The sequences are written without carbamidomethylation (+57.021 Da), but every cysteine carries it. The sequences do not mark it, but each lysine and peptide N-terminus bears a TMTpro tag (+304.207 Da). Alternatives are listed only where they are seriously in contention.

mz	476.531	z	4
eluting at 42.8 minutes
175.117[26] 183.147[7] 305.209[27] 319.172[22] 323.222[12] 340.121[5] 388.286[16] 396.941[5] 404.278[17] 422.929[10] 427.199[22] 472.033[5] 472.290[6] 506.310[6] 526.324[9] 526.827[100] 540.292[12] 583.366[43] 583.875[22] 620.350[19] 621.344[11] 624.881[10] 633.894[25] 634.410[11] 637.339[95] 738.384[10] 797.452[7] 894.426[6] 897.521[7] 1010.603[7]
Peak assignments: 526.827 b4²⁺, 637.339 y5, 583.366 b5²⁺, 305.209 cleaved tag, 175.117 y1, 633.894 b6²⁺, 427.199 y3, 319.172 y5²⁺, 620.350 b3, 404.278 b1, 540.292 y4, 624.881 b6-H2O²⁺, 738.384 y6, 472.033 parent-H2O⁴⁺
Sequence: VTDKLTPIHDR
Match probability: 99%
PTMs: only the fixed ones | Molecular formula: C72[13C]14H145N19[15N]4O24 | Share of listed intensity explained: 75% | Order not shown by the fragments: T2-D3, H9-D10

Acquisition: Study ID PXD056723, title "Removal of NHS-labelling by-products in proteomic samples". Species listed for the study: Homo sapiens and Bos taurus. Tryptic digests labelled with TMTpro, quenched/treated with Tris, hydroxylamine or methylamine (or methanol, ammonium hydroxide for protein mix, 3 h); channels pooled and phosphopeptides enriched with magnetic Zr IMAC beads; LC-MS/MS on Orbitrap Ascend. Experimental condition: strain: Expi293; material: cell line tryptic peptides; treatment: Tris quench. Proteins were proteolysed with trypsin. Tandem mass spectra were obtained on Orbitrap Ascend by means of HCD fragmentation.